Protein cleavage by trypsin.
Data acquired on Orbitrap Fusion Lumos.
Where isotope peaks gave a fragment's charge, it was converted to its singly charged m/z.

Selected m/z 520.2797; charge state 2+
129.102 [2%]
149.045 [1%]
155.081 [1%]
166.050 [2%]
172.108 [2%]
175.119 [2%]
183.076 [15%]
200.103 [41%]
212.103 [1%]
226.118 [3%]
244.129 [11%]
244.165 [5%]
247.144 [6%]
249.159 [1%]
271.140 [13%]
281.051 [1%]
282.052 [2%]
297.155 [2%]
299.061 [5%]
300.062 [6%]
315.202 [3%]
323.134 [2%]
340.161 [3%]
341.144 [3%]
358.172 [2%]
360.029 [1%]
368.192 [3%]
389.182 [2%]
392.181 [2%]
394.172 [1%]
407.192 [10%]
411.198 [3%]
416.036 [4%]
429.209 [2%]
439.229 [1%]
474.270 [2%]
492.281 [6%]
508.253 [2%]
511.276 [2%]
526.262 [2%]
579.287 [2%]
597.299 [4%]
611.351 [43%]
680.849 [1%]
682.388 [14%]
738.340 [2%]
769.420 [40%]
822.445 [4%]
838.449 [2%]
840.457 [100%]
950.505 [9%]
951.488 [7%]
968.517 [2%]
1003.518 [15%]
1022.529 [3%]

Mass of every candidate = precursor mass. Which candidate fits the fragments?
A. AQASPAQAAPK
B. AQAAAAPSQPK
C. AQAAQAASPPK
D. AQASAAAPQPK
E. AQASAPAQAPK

E
How many b and y ions does each candidate match? 10 for A, 6 for B, 6 for C, 10 for D and 13 for E.

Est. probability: 0.99
Fragment ions: 840.457 y9 | 611.351 y6 | 200.103 b2 | 769.420 y8 | 183.076 b2-NH3 | 682.388 y7 | 271.140 b3 | 950.505 y10-H2O | 951.488 y10-NH3 | 244.165 y2 | 822.445 y9-H2O | 597.299 b7 | 411.198 b5-H2O | 315.202 y3 | 340.161 b4-H2O | 368.192 internal-APAQ | 341.144 b4-NH3 | 429.209 b5 | 508.253 b6-H2O | 358.172 b4 | 968.517 y10 | 511.276 precursor-H2O^2+ | 297.155 internal-PAQ | 172.108 a2 | 526.262 b6 | 129.102 y1-H2O | 579.287 b7-H2O